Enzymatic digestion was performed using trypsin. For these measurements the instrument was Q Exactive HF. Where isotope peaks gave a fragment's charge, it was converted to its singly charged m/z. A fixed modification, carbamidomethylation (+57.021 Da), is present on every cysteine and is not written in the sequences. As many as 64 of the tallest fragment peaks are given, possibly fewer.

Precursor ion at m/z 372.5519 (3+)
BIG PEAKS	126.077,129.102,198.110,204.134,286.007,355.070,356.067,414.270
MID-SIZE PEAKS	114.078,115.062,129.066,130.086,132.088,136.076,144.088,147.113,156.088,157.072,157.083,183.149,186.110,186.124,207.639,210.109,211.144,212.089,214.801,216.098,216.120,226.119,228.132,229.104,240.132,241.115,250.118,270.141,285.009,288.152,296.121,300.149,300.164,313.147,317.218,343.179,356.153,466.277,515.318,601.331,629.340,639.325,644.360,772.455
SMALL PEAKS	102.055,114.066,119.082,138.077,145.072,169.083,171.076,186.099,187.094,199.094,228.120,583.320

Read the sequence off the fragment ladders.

A neutral mass of 1114.634 Da follows from the precursor at m/z 372.5519 with charge 3+.

y fragments, read from the C-terminus, starting with one water and one proton (19.018):
y1 147.113: +128.095 = K
y2 204.134: +57.021 = G
y3 317.218: +113.084 = L/I
y4 414.270: +97.052 = P
y5 515.318: +101.048 = T
y6 644.360: +129.042 = E
y7 772.455: +128.095 = K
The last y ion falls 343.19 short of MH+, which corresponds to a gap that this step does not resolve

The b ions, taken from the N-terminus, build up from a proton (1.007):
b2 216.098: +215.091 = tentatively N + T, or Q + S, order unknown
b? 601.331: +385.233 = a gap that this step does not resolve

From b 216.098, y 772.455 and the neutral mass: 128.10 = K

The steps fix <gap 215.091>KKETPLGK, where a mass stands for residues that they leave open. Read L as L or I.

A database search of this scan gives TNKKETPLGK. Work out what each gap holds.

TN weighs 215.091, for the gap of 215.091.
The peptide's calculated mass is 1114.635 Da.

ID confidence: 99%
Peak assignments:
m/z 147.113: y1
m/z 204.134: y2
m/z 317.218: y3
m/z 414.270: y4
m/z 207.639: y4++
m/z 515.318: y5
m/z 644.360: y6
m/z 772.455: y7
m/z 216.098: b2
m/z 601.331: b5
m/z 129.102: y1-H2O
m/z 130.086: y1-NH3
m/z 186.124: y2-H2O
m/z 228.132: b4-NH3++
m/z 583.320: b5-H2O
m/z 343.179: b6-NH3++
m/z 102.055: E immonium